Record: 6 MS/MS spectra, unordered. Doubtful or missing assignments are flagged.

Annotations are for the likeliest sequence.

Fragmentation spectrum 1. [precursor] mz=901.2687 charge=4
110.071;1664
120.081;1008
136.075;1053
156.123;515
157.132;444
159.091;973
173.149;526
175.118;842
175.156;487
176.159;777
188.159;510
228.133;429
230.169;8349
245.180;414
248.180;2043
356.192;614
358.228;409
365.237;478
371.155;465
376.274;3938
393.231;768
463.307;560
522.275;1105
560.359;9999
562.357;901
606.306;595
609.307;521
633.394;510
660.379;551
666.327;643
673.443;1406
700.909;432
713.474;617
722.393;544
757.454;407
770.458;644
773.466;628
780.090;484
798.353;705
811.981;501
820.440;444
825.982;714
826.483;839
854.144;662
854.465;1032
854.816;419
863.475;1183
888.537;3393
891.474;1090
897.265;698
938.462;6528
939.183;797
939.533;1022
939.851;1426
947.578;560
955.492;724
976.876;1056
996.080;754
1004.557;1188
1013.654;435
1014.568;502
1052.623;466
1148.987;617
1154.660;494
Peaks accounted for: 376.274 = y1, 463.307 = y2, 560.359 = y3, 673.443 = y4, 1013.654 = y7, 947.578 = y13^2+, 888.537 = y18^3+, 393.231 = b1, 522.275 = b2, 609.307 = b3, 722.393 = b4, 938.462 = b6, 854.465 = b11^2+, 780.090 = b15^3+, 863.475 = b17^3+, 939.183 = b19^3+, 976.876 = b20^3+, 1014.568 = b21^3+, 996.080 = y14-H2O^2+, 1052.623 = y15-H2O^2+, 365.237 = a1, 228.133 = int. IN, 770.458 = int. PSK(+229.16)LD, 110.071 = Imm-H, 136.075 = Imm-Y, 230.169 = intact tag
Peptide matches:
#1 (+229.16)-YESLTDPSK(+229.16)LDSGK(+229.16)ELHINLIPSK(+229.16) as its M+1 isotope - high
Modifications: a TMT 6/10/11-plex tag on the N-terminus, a TMT 6/10/11-plex tag on K9, a TMT 6/10/11-plex tag on K14 and a TMT 6/10/11-plex tag on K24; Molecular formula: C151[13C]16H274N34[15N]4O48; Calculated mass: 3600.0586 Da; Bonds covered: 13 of 23; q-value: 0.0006; Source protein: Heat shock protein HSP 90-alpha (Hsp90aa1, P07901); Observed mass: 3601.046 Da (M+1 peak)

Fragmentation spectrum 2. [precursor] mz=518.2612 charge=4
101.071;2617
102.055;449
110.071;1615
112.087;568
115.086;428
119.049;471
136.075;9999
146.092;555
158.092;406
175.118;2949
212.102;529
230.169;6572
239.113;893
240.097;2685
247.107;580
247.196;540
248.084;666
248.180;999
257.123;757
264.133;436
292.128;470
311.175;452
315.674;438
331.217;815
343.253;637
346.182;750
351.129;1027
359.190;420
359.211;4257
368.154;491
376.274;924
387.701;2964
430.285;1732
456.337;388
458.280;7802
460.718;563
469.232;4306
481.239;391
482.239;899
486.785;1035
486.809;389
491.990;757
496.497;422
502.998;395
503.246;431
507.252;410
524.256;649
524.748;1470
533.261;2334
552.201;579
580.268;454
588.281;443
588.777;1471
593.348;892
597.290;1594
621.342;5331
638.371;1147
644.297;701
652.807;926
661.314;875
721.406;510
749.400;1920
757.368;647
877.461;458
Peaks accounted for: 175.118 = y1, 346.182 = y3, 315.674 = y6^2+, 359.190 = y7^2+, 387.701 = y8^2+, 469.232 = y9^2+, 533.261 = y10^2+, 597.290 = y11^2+, 661.314 = y12^2+, 359.211 = b1, 458.280 = b2, 621.342 = b3, 749.400 = b4, 877.461 = b5, 158.092 = y1-NH3, 757.368 = y8-NH3, 460.718 = y9-NH3^2+, 524.256 = y10-H2O^2+, 524.748 = y10-NH3^2+, 588.281 = y11-H2O^2+, 588.777 = y11-NH3^2+, 652.807 = y12-NH3^2+, 331.217 = a1, 430.285 = a2, 593.348 = a3, 721.406 = a4, 257.123 = int. QQ, 264.133 = int. YQ-CO, 292.128 = int. YQ, 101.071 = Imm-Q, 102.055 = Imm-E, 112.087 = Imm-R-NH3, 136.075 = Imm-Y, 230.169 = intact tag
Peptide matches:
#1 (+229.16)-EVYQQQQYGSGGR(+14.02)GNR - fairly high
Modifications: a TMT 6/10/11-plex tag on the N-terminus and methylation on R13; Molecular formula: C84[13C]4H137N28[15N]O29; Calculated mass: 2069.0242 Da; Bonds covered: 12 of 15; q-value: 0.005; Source protein: Heterogeneous nuclear ribonucleoprotein A/B (Hnrnpab, Q99020); Observed mass: 2069.016 Da

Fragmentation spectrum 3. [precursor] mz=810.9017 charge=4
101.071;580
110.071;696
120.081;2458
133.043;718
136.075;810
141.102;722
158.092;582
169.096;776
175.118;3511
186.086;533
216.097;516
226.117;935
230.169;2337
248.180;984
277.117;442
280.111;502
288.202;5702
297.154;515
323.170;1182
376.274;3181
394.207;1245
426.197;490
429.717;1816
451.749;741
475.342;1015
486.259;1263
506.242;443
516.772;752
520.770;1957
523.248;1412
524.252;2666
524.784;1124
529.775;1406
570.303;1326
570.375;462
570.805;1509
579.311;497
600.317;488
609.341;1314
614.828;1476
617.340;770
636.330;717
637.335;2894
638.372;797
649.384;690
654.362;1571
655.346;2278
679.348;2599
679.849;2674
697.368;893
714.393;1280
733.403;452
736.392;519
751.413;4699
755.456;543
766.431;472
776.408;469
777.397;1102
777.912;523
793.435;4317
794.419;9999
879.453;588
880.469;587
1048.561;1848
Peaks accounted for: 376.274 = y1, 475.342 = y2, 638.372 = y3, 766.431 = y4, 880.469 = y5, 1048.561 = y7, 524.784 = y7^2+, 429.717 = b5^2+, 486.259 = b6^2+, 529.775 = b7^2+, 579.311 = b8^2+, 614.828 = b9^2+, 679.348 = b10^2+, 520.770 = b7-H2O^2+, 570.303 = b8-H2O^2+, 101.071 = Imm-Q, 110.071 = Imm-H, 120.081 = Imm-F, 133.043 = Imm-C(cam), 136.075 = Imm-Y, 230.169 = intact tag, 570.805 = b8-H2O^2+ iso1, 679.849 = b10^2+ iso1
Peptide matches:
#1 (+229.16)-AYHEQLSVAEITNAC(+57.02)FEPANQM(+31.99)VK(+229.16) - fairly high
Modifications: a TMT 6/10/11-plex tag on the N-terminus, carbamidomethylation on C15, dioxidation on M22 and a TMT 6/10/11-plex tag on K24; Molecular formula: C135[13C]8H224N34[15N]2O45S2; Calculated mass: 3239.5997 Da; Bonds covered: 12 of 23; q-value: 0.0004; Observed mass: 3239.578 Da

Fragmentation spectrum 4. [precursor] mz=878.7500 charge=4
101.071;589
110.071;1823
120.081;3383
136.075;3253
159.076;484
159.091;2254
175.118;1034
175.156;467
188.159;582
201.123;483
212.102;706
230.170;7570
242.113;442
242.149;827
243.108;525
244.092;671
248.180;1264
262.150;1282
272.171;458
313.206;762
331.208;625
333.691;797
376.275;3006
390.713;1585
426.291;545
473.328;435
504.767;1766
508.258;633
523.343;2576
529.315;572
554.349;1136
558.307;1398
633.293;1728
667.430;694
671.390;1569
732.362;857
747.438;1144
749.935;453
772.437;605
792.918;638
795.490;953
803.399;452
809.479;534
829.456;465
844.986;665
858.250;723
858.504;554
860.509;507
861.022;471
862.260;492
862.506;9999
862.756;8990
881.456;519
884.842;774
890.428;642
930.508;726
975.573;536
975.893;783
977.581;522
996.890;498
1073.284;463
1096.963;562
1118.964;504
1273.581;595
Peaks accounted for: 376.275 = y1, 523.343 = y2, 881.456 = y5, 749.935 = y8^2+, 996.890 = b19^3+, 426.291 = b2-CH4SO, 554.349 = b3-CH4SO, 667.430 = b4-CH4SO, 862.506 = prec-CH4SO^4+, 101.071 = Imm-Q, 120.081 = Imm-F, 230.170 = intact tag, 862.756 = prec-CH4SO^4+ iso1
Peptide matches:
#1 (+229.16)-M(+15.99)LQIQ(+0.98)PEK(+229.16)DIIVEFIK(+229.16)NEDFK(+229.16) as its M+1 isotope - very low
#2 (+229.16)-M(+15.99)LQ(+0.98)IQPEK(+229.16)DIIVEFIK(+229.16)NEDFK(+229.16) as its M+1 isotope - very low
#3 (+229.16)-M(+15.99)LQIQPEK(+229.16)DIIVEFIK(+229.16)NEDFK(+229.16) as its M+2 isotope - very low
Observed mass: 3510.971 Da (M+1 peak)

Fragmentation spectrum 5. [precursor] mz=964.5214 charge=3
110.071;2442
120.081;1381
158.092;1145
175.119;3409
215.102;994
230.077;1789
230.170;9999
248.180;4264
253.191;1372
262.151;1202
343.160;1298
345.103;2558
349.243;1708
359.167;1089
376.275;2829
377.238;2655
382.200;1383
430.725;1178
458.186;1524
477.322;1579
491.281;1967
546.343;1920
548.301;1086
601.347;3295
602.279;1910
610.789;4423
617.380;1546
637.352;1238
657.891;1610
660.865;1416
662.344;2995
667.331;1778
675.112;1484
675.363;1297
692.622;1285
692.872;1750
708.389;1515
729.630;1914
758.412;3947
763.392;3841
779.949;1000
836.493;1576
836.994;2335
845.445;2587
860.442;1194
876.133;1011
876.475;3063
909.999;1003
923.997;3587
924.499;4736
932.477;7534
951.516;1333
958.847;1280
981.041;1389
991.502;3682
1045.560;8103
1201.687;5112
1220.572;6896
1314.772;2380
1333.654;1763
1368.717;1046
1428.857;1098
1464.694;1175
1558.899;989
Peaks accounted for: 175.119 = y1, 1220.572 = y11, 610.789 = y11^2+, 1333.654 = y12, 667.331 = y12^2+, 1464.694 = y13, 1201.687 = b8, 601.347 = b8^2+, 1314.772 = b9, 657.891 = b9^2+, 1558.899 = b11, 779.949 = b11^2+, 836.493 = b12^2+, 158.092 = y1-NH3, 602.279 = y11-NH3^2+, 958.847 = prec-NH3^3+, 120.081 = Imm-F, 230.170 = intact tag, 836.994 = b12^2+ iso1
Peptide matches:
#1 (+229.16)-REFIGQQLILMIK(+42.01)SLDTSEEGGR - very low
#2 (+229.16)-REFIGQQLILIMK(+42.01)SLDTSEEGGR - very low
Observed mass: 2890.542 Da

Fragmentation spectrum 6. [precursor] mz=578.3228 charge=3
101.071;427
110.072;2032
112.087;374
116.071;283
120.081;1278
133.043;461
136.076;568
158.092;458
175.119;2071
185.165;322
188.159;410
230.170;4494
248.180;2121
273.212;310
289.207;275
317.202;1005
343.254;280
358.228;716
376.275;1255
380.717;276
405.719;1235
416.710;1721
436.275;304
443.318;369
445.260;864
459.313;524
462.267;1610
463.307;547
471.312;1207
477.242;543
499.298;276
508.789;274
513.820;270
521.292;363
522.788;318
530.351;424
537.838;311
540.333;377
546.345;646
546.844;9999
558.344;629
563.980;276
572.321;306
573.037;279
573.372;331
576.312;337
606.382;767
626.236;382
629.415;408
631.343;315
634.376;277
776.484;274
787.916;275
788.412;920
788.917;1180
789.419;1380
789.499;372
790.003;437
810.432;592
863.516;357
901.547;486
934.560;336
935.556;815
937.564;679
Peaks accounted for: 175.119 = y1, 477.242 = y5, 576.312 = y6, 901.547 = y9, 317.202 = b1, 445.260 = b2, 558.344 = b3, 416.710 = b5^2+, 522.788 = b7^2+, 158.092 = y1-NH3, 540.333 = b3-H2O, 289.207 = a1, 530.351 = a3, 572.321 = prec-H2O^3+, 101.071 = Imm-Q, 110.072 = Imm-H, 112.087 = Imm-R-NH3, 230.170 = intact tag
Peptide matches:
#1 (+229.16)-SQIHDIVLVGGSTR with a sodium ion in place of a proton (+21.982 Da); the site is not settled - fairly high
Source protein: Heat shock cognate 71 kDa protein (Hspa8, P63017); Observed mass: 1731.947 Da

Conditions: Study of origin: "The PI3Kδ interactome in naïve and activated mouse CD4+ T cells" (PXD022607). The sample comes from Mus musculus. Streptavidin pull-down of p110δ-AviTag or control from lysates; in-gel trypsin digestion; TMT10plex labelling; high-pH reversed-phase fractionation; nLC-MS/MS on Q Exactive Plus with HCD. Sample conditions: material: CD4+ T cell blasts; extract: streptavidin affinity purification; mixed: p110δ-AviTag vs control pull-down, unstimulated vs TCR-stimulated. Proteins were proteolysed with trypsin. Mass spectrometer: Q Exactive Plus. Fragmentation method: HCD.